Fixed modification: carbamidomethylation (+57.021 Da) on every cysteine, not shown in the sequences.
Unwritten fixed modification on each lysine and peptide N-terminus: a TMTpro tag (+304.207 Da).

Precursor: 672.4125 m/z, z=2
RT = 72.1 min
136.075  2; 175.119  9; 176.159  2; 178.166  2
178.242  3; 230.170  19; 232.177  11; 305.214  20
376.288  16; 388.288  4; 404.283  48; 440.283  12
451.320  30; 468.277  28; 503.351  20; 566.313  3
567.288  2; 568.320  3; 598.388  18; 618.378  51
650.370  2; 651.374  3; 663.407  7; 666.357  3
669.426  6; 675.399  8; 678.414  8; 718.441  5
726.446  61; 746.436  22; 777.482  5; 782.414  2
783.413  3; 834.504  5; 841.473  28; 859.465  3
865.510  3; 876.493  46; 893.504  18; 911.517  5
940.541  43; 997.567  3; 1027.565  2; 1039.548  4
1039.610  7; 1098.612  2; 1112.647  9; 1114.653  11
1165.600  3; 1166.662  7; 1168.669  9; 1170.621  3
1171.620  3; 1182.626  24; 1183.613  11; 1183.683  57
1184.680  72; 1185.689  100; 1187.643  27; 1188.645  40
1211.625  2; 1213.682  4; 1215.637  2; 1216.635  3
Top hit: VVDGAFK
Assignment confidence: 99%
PTMs: only the fixed ones
Chemical formula: C50[13C]14H104N10[15N]4O16
Backbone bonds with an ion: 6 of 6
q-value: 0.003
Protein match: Peroxiredoxin-2 (PRDX2, P32119)
Residues: 20-26
Peak annotations:
136.075  2 = ?; 175.119  9 = ?; 176.159  2 = ?; 178.166  2 = ?
178.242  3 = ?; 230.170  19 = ?; 232.177  11 = ?; 305.214  20 = cleaved tag
376.288  16 = a1; 388.288  4 = ?; 404.283  48 = b1; 440.283  12 = ?
451.320  30 = y1; 468.277  28 = ?; 503.351  20 = b2; 566.313  3 = ?
567.288  2 = ?; 568.320  3 = ?; 598.388  18 = y2; 618.378  51 = b3
650.370  2 = ?; 651.374  3 = ?; 663.407  7 = p-H2O 2+; 666.357  3 = ?
669.426  6 = y3; 675.399  8 = b4; 678.414  8 = ?; 718.441  5 = a5
726.446  61 = y4; 746.436  22 = b5; 777.482  5 = ?; 782.414  2 = ?
783.413  3 = ?; 834.504  5 = ?; 841.473  28 = y5; 859.465  3 = ?
865.510  3 = a6; 876.493  46 = ?; 893.504  18 = b6; 911.517  5 = ?
940.541  43 = y6; 997.567  3 = ?; 1027.565  2 = ?; 1039.548  4 = ?
1039.610  7 = ?; 1098.612  2 = ?; 1112.647  9 = ?; 1114.653  11 = ?
1165.600  3 = ?; 1166.662  7 = ?; 1168.669  9 = ?; 1170.621  3 = ?
1171.620  3 = ?; 1182.626  24 = ?; 1183.613  11 = ?; 1183.683  57 = ?
1184.680  72 = ?; 1185.689  100 = ?; 1187.643  27 = ?; 1188.645  40 = ?
1211.625  2 = ?; 1213.682  4 = ?; 1215.637  2 = ?; 1216.635  3 = ?

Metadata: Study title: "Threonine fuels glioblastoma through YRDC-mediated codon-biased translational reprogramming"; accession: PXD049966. This one is from Homo sapiens. The sample: strain: GSC456; material: glioblastoma stem cells; health: glioblastoma; fraction: 04. The protein sample was treated with trypsin for digestion. Fragmentation by HCD; spectra measured on Orbitrap Fusion Lumos.